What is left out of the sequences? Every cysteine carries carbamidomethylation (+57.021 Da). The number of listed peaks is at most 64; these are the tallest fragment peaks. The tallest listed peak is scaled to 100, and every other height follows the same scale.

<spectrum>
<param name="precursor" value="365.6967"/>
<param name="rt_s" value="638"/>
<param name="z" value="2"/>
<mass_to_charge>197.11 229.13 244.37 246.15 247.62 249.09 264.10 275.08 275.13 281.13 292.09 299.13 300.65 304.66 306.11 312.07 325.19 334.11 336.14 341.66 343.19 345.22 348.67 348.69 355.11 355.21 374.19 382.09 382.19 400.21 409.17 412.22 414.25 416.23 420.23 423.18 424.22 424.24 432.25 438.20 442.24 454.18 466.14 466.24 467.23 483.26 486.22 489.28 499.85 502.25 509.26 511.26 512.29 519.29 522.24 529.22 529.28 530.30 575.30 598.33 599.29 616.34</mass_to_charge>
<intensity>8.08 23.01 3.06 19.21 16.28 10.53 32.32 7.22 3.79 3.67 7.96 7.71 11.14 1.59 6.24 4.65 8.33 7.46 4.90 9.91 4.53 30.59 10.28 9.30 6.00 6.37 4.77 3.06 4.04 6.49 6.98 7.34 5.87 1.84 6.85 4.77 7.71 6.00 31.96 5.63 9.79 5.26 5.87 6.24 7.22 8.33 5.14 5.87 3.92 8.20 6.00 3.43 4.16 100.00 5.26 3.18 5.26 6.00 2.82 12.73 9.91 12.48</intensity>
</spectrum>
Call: NPSSVAR - firm
PTMs: none
Mass error: +2.6 ppm
Share of listed intensity explained: 43%
Bond coverage: 5 of 6
Species: Caulobacter vibrioides
Order not shown by the fragments: A6-R7
Fragment matches: 229.13 [y2-NH3], 246.15 [y2], 281.13 [b3-H2O], 299.13 [b3], 345.22 [y3], 414.25 [y4-H2O], 432.25 [y4], 467.23 [b5-H2O], 502.25 [y5-NH3], 519.29 [y5], 598.33 [y6-H2O], 616.34 [y6]

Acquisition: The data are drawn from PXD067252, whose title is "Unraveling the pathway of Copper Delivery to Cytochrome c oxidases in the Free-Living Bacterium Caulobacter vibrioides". Taxon: Caulobacter vibrioides NA1000. Sample details: strain: NA1000; material: whole cells. Protein digestion was performed with trypsin. Mass spectrometer: timsTOF Pro.